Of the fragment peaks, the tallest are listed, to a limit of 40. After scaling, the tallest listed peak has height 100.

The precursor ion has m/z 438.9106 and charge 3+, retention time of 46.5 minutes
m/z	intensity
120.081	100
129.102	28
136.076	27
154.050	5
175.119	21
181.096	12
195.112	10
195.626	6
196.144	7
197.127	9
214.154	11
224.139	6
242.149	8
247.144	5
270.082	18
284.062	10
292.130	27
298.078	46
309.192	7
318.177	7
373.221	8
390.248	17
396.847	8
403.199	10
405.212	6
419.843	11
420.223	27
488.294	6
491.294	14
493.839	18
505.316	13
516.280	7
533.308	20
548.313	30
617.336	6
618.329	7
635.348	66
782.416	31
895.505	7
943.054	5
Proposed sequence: KYQIFSGTSKR
Est. probability: 99%
Chemical formula: C59H95N17O17
Matched intensity: 69%
Cleavages seen: 7 of 10
Protein's organism: Homo sapiens
Order taken from the database: K1-Q3, S9-K10
Interpreted peaks:
- imm(F), 120.081
- imm(Y), 136.076
- y1, 175.119
- y3 2+, 195.626
- internal-QI-CO, 214.154
- internal-QI, 242.149
- internal-YQ, 292.130
- y6 2+, 318.177
- y3-NH3, 373.221
- y3, 390.248
- b3-NH3, 403.199
- internal-YQI, 405.212
- b3, 420.223
- y4, 491.294
- a4, 505.316
- b4-NH3, 516.280
- b4, 533.308
- y5, 548.313
- y6-H2O, 617.336
- y6, 635.348
- y7, 782.416
- y8, 895.505

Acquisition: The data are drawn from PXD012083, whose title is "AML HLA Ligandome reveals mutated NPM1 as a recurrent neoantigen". The sample was sourced from Homo sapiens. Cell lysis, HLA class I capture with W6/32 or HLA-DR capture with L243 on Protein A Sepharose, acetic acid elution, MWCO filtration, C18 StageTip desalting; nanoLC-MS/MS on in-house C18 columns, Orbitrap Elite (patients) or Fusion Lumos (cell lines). Sample conditions: material: peripheral blood mononuclear cells; clinical group: acute myeloid leukemia; extract: HLA-bound peptides (immunoprecipitation). The spectra come from peptides that were not subjected to protease digestion. The data were collected using HCD fragmentation.